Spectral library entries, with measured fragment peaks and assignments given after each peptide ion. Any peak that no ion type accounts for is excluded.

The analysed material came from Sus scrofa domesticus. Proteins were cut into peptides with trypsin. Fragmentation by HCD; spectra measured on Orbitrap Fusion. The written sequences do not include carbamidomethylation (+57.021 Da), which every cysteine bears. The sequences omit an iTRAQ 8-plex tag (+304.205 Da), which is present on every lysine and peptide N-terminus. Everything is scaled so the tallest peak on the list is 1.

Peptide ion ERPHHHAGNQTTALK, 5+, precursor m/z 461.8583
<peaks>
110.07[1.00] [imm(H)]
295.68[0.08] [b(2)^2+]
366.87[0.18] [b(6)^3+]
390.54[0.13] [b(7)^3+]
409.55[0.11] [b(8)^3+]
412.74[0.16] [b(4)^2+]
434.25[0.09] [b(1)]
447.57[0.43] [b(9)^3+]
451.31[0.84] [y(1)]
481.26[0.59] [b(5)^2+]
490.25[0.11] [b(10)^3+]
549.80[0.29] [b(6)^2+]
564.40[0.17] [y(2)]
585.31[0.13] [b(7)^2+]
613.83[0.07] [b(8)^2+]
635.43[0.08] [y(3)]
670.85[0.22] [b(9)^2+]
824.46[0.19] [b(4)]
961.52[0.16] [b(5)]
</peaks>
Confidence: very high, 99%